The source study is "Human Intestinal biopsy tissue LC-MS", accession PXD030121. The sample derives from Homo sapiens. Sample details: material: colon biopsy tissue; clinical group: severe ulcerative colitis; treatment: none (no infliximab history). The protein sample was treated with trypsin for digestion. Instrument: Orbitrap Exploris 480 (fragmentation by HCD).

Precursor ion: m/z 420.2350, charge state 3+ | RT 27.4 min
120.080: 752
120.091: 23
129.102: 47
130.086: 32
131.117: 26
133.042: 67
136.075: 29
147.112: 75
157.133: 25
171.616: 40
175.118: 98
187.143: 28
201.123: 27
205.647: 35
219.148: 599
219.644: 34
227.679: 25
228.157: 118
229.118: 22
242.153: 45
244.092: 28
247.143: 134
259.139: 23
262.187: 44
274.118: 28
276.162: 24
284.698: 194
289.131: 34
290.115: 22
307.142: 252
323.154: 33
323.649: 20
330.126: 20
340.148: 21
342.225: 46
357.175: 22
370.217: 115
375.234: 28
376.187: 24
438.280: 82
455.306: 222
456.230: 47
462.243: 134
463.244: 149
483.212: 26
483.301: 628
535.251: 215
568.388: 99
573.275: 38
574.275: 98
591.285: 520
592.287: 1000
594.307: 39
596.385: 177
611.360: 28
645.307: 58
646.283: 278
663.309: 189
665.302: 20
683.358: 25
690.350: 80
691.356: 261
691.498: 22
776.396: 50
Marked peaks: 147.112: y(1), 307.142: y(2), 535.251: y(4), 663.309: y(5), 776.396: y(6), 370.217: b(4), 483.301: b(5), 242.153: b(5)(2+), 596.385: b(6), 129.102: y(1)-18, 130.086: y(1)-17, 289.131: y(2)-18, 290.115: y(2)-17, 646.283: y(5)-17, 323.154: y(5)-18(2+), 323.649: y(5)-17(2+), 342.225: a(4), 455.306: a(5), 568.388: a(6), 357.175: internal LQD, 133.042: immonium C(cam)
Peptide call: GR[Dimethyl]GALLQDIC[Carbamidomethyl]K 0.85
Modified residues: dimethylation on R2 and carbamidomethylation on C10
Intensity explained: 34%
Backbone bonds with an ion: 6 of 10
Species: Homo sapiens
Observed mass: 1257.683 Da